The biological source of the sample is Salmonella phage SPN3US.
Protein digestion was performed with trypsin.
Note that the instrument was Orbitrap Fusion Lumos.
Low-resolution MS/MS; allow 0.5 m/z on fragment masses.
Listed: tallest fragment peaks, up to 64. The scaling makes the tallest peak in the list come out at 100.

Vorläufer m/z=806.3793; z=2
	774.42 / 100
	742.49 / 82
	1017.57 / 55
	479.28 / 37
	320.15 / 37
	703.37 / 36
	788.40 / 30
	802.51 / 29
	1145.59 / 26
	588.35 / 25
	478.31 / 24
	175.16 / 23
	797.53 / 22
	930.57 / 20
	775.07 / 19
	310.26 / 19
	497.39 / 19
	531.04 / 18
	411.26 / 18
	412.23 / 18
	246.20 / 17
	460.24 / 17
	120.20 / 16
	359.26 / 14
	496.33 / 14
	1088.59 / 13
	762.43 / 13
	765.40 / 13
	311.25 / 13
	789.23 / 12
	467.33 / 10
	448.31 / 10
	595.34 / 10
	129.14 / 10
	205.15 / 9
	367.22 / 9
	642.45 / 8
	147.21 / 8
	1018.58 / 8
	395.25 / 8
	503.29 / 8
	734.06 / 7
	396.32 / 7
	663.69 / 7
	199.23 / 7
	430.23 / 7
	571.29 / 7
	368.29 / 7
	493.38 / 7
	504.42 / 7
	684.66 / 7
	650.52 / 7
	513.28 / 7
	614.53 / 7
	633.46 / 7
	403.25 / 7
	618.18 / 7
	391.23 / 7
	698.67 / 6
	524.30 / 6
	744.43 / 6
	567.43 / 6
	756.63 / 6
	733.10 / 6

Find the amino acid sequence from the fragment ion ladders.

Neutral mass 1610.744 Da (precursor m/z 806.3793, 2+).

y series from the C-terminal end, starting value H2O + H+ (19.018):
y1 175.16: +156.14 = R
y2 246.20: +71.04 = A
y3 359.26: +113.06 = L/I
y4 460.24: +100.98 = T
y5 588.35: +128.11 = K/Q
y6 703.37: +115.02 = D
y7 802.51: +99.14 = V
y8 930.57: +128.06 = K/Q
y9 1017.57: +87.00 = S
y10 1088.59: +71.02 = A
y11 1145.59: +57.00 = G
Subtracting the last y ion from MH+: 466.16 = an unassigned stretch

b series (read from the N-terminus; start 1.007, a proton):
b2 205.15: +204.14 = a gap consistent with F + G, or G + M(+15.99)
b3 320.15: +115.00 = D
b4 467.33: +147.18 = possibly F, or M(+15.99)
b5 524.30: +56.97 = G
b6 595.34: +71.04 = A

Reading, N- to C-terminus: <gap 204.14>D<gap 147.18>GAS(K/Q)VD(K/Q)TLAR (unresolved stretches are given as masses). L stands for leucine or isoleucine, which have the same mass.

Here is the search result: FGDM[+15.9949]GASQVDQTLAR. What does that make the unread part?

204.14 Da is FG, whose residues add up to 204.090.
147.18 Da is M[+15.9949], whose residues add up to 147.035.
The peptide's calculated mass is 1610.736 Da.

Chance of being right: 99%
Identified fragments:
y1: 175.16
b2: 205.15
y2: 246.20
b3: 320.15
y3: 359.26
y4: 460.24
b4: 467.33
b5: 524.30
y5-NH3: 571.29
y5: 588.35
b6: 595.34
y6: 703.37
y14^2: 733.10
parent-H2O^2: 797.53
y7: 802.51
y8: 930.57
y9: 1017.57
y9 M+1: 1018.58
y10: 1088.59
y11: 1145.59